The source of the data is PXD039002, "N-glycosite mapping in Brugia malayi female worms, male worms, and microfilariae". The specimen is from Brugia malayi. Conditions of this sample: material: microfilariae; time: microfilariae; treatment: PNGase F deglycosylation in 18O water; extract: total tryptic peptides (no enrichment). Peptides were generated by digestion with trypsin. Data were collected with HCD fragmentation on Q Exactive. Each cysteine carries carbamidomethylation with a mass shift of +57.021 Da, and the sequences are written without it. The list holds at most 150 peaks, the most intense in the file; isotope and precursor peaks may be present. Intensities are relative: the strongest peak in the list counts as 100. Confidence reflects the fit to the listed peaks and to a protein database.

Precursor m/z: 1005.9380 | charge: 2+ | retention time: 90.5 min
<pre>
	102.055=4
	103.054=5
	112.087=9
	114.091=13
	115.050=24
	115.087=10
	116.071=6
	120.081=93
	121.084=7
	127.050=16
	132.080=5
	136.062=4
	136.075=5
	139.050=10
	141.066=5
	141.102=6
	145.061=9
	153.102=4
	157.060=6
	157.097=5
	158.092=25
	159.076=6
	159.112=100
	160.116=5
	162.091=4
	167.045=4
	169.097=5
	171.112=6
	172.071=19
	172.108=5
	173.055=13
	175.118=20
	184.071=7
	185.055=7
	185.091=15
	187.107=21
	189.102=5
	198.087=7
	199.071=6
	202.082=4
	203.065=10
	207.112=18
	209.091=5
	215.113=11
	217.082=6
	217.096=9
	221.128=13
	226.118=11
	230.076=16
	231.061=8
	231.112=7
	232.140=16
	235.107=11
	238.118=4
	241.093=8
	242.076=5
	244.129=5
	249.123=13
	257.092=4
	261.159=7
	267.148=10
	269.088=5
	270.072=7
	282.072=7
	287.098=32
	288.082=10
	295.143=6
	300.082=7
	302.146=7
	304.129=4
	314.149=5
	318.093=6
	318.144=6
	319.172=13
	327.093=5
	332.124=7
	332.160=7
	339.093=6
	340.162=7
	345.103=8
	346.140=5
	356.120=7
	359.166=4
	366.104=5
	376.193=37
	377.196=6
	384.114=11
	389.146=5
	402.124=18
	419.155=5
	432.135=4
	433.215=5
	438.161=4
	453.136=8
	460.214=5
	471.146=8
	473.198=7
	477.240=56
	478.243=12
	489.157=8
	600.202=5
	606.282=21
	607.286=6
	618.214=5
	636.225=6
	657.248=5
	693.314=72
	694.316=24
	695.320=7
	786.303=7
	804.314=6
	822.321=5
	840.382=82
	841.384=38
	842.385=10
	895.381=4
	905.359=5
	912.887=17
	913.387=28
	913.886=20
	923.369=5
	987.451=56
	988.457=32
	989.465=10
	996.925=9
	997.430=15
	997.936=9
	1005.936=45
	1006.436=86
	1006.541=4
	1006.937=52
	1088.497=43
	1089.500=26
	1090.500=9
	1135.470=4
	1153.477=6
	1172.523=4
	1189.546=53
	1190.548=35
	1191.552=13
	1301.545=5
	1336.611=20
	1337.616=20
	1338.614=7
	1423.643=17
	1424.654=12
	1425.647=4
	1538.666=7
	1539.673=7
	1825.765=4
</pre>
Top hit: SVGGGDDSFTTFFSETGSGR
How sure: near certain, 99%
PTMs: none | Formula: C85H123N23O34 | Calculated mass: 2009.8603 Da | Precursor error: +0.6 ppm | Matched intensity: 84% | Bonds covered: 16 of 19 | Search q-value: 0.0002 | Measured neutral mass: 2009.861 Da | Stretches of unproven order: S1-V2, G4-D6
Labelled peaks: 175.118: y1 | 232.140: y2 | 319.172: y3 | 376.193: y4 | 477.240: y5 | 606.282: y6 | 693.314: y7 | 840.382: y8 | 987.451: y9 | 1088.497: y10 | 1189.546: y11 | 1336.611: y12 | 1423.643: y13 | 1538.666: y14 | 912.887: y18^2+ | 187.107: b2 | 244.129: b3 | 473.198: b6 | 822.321: b9 | 923.369: b10 | 158.092: y1-NH3 | 215.113: y2-NH3 | 302.146: y3-NH3 | 359.166: y4-NH3 | 460.214: y5-NH3 | 1172.523: y11-NH3 | 169.097: b2-H2O | 226.118: b3-H2O | 340.162: b5-H2O | 657.248: b8-H2O | 804.314: b9-H2O | 905.359: b10-H2O | 1153.477: b12-H2O | 159.112: a2 | 895.381: a10 | 996.925: parent-H2O^2+ | 997.430: parent-NH3^2+ | 1005.936: parent^2+ | 115.050: int GG | 127.050: int GS-H2O | 141.066: int TG-H2O | 145.061: int GS | 157.097: int VG | 159.076: int TG | 172.071: int GGG | 173.055: int GD | 184.071: int GSG-H2O | 185.055: int DS-H2O | 199.071: int SE-H2O | 202.082: int GSG | 203.065: int DS | 207.112: int SF-CO | 217.082: int SE | 217.096: int SF-H2O | 221.128: int FT-CO | 230.076: int GGD | 231.061: int DD | 231.112: int FT-H2O | 235.107: int SF | 249.123: int FT | 267.148: int FF-CO | 287.098: int GGGD | 288.082: int GDD | 295.143: int FF | 300.082: int DDS-H2O | 318.093: int DDS | 345.103: int GGDD | 102.055: immonium E | 112.087: immonium R-NH3 | 120.081: immonium F | 121.084: immonium F isotope | 160.116: a2 isotope | 377.196: y4 isotope | 478.243: y5 isotope | 607.286: y6 isotope | 694.316: y7 isotope | 695.320: y7 2nd isotope | 841.384: y8 isotope | 842.385: y8 2nd isotope | 913.387: y18^2+ isotope | 913.886: y18^2+ 2nd isotope | 988.457: y9 isotope | 989.465: y9 2nd isotope | 997.936: parent-NH3^2+ isotope | 1006.436: parent^2+ isotope | 1006.937: parent^2+ 2nd isotope | 1089.500: y10 isotope | 1090.500: y10 2nd isotope | 1190.548: y11 isotope | 1191.552: y11 2nd isotope | 1337.616: y12 isotope | 1338.614: y12 2nd isotope | 1424.654: y13 isotope | 1425.647: y13 2nd isotope | 1539.673: y14 isotope